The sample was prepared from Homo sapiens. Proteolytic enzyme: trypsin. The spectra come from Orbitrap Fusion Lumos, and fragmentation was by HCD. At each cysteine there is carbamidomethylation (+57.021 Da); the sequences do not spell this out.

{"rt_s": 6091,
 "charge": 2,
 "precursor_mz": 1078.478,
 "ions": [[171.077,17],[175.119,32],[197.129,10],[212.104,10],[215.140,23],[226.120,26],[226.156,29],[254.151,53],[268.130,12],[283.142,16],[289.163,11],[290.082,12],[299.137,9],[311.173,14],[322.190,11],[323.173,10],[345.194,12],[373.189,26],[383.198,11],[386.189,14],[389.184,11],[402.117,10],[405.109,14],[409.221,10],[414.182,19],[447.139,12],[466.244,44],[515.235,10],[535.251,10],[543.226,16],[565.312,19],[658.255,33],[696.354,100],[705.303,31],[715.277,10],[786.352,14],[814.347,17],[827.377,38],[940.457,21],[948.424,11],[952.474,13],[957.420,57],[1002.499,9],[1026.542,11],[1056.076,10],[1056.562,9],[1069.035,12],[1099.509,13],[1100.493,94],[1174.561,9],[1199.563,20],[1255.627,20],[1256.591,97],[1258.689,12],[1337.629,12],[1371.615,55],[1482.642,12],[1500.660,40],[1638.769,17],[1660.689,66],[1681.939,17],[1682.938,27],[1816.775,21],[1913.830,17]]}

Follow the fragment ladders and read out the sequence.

The precursor at m/z 1078.478 with charge 2+ has a neutral mass of 2154.941 Da.

y fragments, read from the C-terminus, starting with one water and one proton (19.018):
y1 175.119: +156.101 = R
y2 322.190: +147.071 = F
y3 409.221: +87.031 = S
y4 466.244: +57.023 = G
y5 565.312: +99.068 = V
y7 827.377: +262.065 = tentatively D + M(+15.99), or M + M, order unknown
y8 940.457: +113.080 = L/I
y9 1100.493: +160.036 = C(+57.02)
y10 1199.563: +99.070 = V
y11 1256.591: +57.028 = G
y12 1371.615: +115.024 = tentatively D
y13 1500.660: +129.045 = E
y14 1660.689: +160.029 = C(+57.02)
y ion 1816.775: +156.086 = tentatively R, or G + V, order unknown
y ion 1913.830: +97.055 = P
Interval from the last y ion to the full peptide (MH+): 242.12 = tentatively E + L/I, or K + N, or N + Q, order unknown

These singly charged ions give only part of the sequence: (242.12 Da)P(156.086 Da)CE(115.024 Da)GVCL(262.065 Da)VGSFR. Mass does not tell L from I, so L stands for either.

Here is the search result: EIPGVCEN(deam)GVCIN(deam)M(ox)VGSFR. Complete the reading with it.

Gap 242.12 -> EI (242.127)
Gap 156.086 -> GV (156.090)
Gap 115.024 -> N(deam) (115.027)
Gap 262.065 -> N(deam)M(ox) (262.062)
The whole peptide comes to 2154.938 Da, against 2154.941 measured.

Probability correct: 99%
Assignments:
* 175.119 = y1
* 215.140 = a2
* 254.151 = internal PGV
* 290.082 = internal CE
* 322.190 = y2
* 405.109 = internal CEN(deam)
* 409.221 = y3
* 414.182 = internal PGVC
* 466.244 = y4
* 543.226 = internal PGVCE
* 565.312 = y5
* 658.255 = internal PGVCEN(deam)
* 827.377 = y7
* 940.457 = y8
* 957.420 = y17++
* 1100.493 = y9
* 1199.563 = y10
* 1256.591 = y11
* 1371.615 = y12
* 1482.642 = y13-H2O
* 1500.660 = y13
* 1660.689 = y14
* 1816.775 = y16
* 1913.830 = y17